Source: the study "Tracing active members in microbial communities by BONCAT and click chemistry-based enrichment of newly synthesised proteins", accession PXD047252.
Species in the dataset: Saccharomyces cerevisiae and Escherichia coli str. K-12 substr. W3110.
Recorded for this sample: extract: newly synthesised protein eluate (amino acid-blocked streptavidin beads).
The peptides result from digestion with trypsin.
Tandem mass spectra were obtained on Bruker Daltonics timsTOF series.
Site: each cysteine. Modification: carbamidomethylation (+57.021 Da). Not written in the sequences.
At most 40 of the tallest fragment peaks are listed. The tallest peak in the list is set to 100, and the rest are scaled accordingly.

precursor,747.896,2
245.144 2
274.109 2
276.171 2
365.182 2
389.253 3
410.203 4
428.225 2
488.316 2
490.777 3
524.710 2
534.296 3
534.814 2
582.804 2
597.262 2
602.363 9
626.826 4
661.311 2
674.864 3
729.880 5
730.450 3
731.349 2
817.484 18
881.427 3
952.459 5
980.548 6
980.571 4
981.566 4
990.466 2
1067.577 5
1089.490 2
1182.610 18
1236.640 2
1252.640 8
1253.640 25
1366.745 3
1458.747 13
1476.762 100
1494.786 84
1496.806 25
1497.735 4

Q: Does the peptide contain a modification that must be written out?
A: Negative.

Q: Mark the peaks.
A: y2 276.171, y3 389.253, b4-H2O 410.203, y4 488.316, y8^2 490.777, y9^2 534.296, y10-H2O^2 582.804, y5 602.363, y12-H2O^2 674.864, y6 730.450, y7 817.484, y8 980.548, b9-NH3 990.466, y9 1067.577, y10 1182.610, y11-NH3 1236.640, y11 1253.640, y12 1366.745, precursor 1494.786

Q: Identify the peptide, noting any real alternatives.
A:
#1 QLADSYSKNVITR 99%

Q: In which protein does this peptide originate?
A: Cytosol aminopeptidase (pepA, P68768, Escherichia coli), residues 209 to 221.